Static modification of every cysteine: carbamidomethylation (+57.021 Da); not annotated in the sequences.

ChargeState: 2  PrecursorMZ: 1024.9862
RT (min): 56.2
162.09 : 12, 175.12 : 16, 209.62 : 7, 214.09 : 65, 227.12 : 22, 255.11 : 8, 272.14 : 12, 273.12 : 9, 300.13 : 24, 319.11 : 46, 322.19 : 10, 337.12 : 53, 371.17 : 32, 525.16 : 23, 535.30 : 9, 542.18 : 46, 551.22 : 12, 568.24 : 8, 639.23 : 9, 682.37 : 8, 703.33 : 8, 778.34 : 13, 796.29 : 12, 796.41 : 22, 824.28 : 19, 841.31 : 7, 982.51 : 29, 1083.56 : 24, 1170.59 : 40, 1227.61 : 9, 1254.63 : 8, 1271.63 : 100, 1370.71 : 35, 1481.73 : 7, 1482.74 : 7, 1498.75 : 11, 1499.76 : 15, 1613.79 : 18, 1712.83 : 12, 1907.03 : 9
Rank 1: (ac)-FM(ox)VDQVTSTSVNFNVFR 85%; or none of these 15%
Modified residues: acetylation on the N-terminus and oxidation on M2 | Molecular formula: C91H137N23O29S | Calculated monoisotopic mass: 2047.9673 Da | Matched intensity: 56% | Cleavages seen: 13 of 16 | Protein's organism: Flavobacterium johnsoniae
Fragment assignments: 175.12 y1, 322.19 y2, 535.30 y4, 682.37 y5, 796.41 y6, 982.51 y8, 1083.56 y9, 1170.59 y10, 1271.63 y11, 1370.71 y12, 1613.79 y14, 337.12 b2, 551.22 b4, 778.34 b6, 1481.73 y13-NH3, 273.12 b2-CH4SO, 319.11 b2-H2O, 162.09 a1, 1482.74 y13-NH3 13C

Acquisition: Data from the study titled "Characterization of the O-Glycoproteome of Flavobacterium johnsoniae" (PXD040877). Biological source: Flavobacterium johnsoniae UW101. The sample: strain: UW101; extract: SDS-PAGE gel bands, trypsin digest. Digestion protease: trypsin. MS/MS acquired on Orbitrap Fusion Lumos.